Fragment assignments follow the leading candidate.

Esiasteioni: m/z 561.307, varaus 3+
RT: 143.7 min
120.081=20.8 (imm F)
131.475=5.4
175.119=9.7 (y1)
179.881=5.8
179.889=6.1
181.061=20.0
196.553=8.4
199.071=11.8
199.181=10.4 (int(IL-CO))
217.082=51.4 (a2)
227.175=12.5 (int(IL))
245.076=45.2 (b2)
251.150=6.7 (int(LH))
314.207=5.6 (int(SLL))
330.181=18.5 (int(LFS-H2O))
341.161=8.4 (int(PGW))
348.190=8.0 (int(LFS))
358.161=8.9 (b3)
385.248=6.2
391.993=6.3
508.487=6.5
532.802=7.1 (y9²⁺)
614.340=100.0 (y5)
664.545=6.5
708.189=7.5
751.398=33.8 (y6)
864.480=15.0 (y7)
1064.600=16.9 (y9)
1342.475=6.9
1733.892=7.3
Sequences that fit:
  DEILFSLLHPGWVR (almost certain)
Chemical formula: C80H120N20O20
Calculated mass: 1680.8988 Da
Explained intensity: 78%
Bond coverage: 7 of 13
Order not shown by the fragments: D1-E2, L4-F5, S6-L7, P10-V13

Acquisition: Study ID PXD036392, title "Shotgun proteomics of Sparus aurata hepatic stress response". Organism(s): Sparus aurata. Recorded for this sample: material: liver; trial: net handling; time: 45 days. The digestion used trypsin. What were the spectra measured on? Q Exactive.